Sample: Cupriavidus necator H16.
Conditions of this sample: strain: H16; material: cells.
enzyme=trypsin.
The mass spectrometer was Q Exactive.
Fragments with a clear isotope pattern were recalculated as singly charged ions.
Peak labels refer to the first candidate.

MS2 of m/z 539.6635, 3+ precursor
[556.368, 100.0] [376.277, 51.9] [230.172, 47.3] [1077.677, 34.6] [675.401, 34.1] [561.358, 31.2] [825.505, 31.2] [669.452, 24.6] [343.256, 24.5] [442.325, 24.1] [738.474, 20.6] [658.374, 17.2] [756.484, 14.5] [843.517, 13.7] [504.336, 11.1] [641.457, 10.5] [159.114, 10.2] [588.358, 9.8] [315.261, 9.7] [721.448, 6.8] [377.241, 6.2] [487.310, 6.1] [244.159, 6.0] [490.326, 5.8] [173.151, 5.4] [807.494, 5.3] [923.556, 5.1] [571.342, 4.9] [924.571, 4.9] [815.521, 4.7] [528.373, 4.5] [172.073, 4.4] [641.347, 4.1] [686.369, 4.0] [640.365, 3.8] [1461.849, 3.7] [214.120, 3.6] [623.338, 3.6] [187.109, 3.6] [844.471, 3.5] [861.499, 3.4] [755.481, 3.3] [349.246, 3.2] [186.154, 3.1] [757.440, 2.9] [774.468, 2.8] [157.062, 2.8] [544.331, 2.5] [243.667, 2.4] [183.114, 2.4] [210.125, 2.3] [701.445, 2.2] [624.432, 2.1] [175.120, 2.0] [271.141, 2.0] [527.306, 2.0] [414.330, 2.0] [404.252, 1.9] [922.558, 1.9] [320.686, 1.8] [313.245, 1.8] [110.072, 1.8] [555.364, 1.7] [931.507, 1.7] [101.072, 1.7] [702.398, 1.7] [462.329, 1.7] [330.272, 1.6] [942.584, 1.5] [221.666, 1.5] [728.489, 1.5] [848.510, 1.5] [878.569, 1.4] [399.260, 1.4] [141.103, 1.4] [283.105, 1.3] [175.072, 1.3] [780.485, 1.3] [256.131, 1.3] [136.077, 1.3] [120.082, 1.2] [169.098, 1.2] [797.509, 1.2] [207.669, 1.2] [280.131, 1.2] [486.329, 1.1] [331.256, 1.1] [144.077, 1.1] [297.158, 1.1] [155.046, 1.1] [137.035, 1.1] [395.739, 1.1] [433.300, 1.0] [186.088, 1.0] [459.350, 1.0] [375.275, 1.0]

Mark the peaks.
y1 +K[TMT6plex]	376.277
y2 +Q	504.336
y3 +G	561.358
y4 +N	675.401
y5 +V	774.468
y6 +S	861.499
b1 +[TMT6plex]-I	343.256
b2 +V	442.325
b3 +N	556.368
b4 +I	669.452
b5 +S	756.484
b6 +S	843.517
b7 +V	942.584
y2-H2O	486.329
y2-NH3	487.310
y2-NH3²⁺	244.159
y3-NH3	544.331
y4-NH3	658.374
y5-NH3	757.440
y6-NH3	844.471
y7-NH3	931.507
b5-H2O	738.474
b6-H2O	825.505
b7-H2O	924.571
a1	315.261
a2	414.330
a3	528.373
a4	641.457
a5	728.489
a6	815.521
int(NG-CO)	144.077
int(SS-H2O)	157.062
int(SV-CO)	159.114
int(SV-H2O)	169.098
int(NG)	172.073
int(SS)	175.072
int(GQ)	186.088
int(SV)	187.109
int(VN)	214.120
int(VNG)	271.141
immonium Q	101.072
whole tag	230.172

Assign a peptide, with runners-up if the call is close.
{"[TMT6plex]-IVNISSVNGQK[TMT6plex]": "99%"}

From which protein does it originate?
Acetoacetyl-CoA reductase (phaB, P14697), residues 135 to 145.

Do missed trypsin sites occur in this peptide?
None were missed.

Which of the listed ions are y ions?
y1, y2, y3, y4, y5 and y6.

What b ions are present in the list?
b1, b2, b3, b4, b5, b6 and b7.